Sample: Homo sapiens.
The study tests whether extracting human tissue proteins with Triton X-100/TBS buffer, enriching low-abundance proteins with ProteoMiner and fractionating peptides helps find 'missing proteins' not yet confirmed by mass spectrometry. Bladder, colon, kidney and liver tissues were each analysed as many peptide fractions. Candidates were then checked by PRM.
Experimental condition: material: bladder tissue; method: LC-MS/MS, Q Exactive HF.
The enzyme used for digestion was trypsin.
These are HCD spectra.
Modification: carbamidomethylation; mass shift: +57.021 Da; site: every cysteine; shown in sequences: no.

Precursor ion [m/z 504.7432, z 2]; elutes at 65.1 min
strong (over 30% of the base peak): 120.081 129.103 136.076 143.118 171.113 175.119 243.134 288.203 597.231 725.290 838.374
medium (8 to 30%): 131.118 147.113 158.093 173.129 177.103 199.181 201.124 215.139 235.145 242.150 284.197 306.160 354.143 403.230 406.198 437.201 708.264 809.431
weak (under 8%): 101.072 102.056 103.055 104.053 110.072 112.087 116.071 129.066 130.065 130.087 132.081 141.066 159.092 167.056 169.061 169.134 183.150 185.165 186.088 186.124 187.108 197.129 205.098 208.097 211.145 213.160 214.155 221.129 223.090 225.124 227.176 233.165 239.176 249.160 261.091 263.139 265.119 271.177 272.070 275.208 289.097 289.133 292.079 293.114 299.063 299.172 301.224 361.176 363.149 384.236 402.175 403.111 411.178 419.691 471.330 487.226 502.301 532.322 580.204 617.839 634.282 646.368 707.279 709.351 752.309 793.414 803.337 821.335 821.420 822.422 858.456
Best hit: GLLQCMMR (confidence 0.99)
Modified residues: only the fixed ones; Calculated monoisotopic mass: 1007.4715 Da; Matched intensity: 48%; Bond coverage: 6 of 7; From protein: Phosphorylase b kinase regulatory subunit alpha, liver isoform (PHKA2, P46019); Location: 87-94; Neutral mass: 1007.472 Da; Residues whose order the peaks leave open: G1-L2
Fragment assignments:
101.072: imm(Q)
104.053: imm(M)
112.087: imm(R-NH3)
143.118: a2
158.093: y1-NH3
171.113: b2
175.119: y1
199.181: internal-LL-CO
214.155: internal-LQ-CO
227.176: internal-LL
242.150: internal-LQ
284.197: b3
289.097: internal-QC
289.133: y2-NH3
292.079: internal-CM
306.160: y2
363.149: y5²⁺
411.178: y6-NH3²⁺
419.691: y6²⁺
437.201: y3
580.204: y4-NH3
597.231: y4
708.264: y5-NH3
725.290: y5
838.374: y6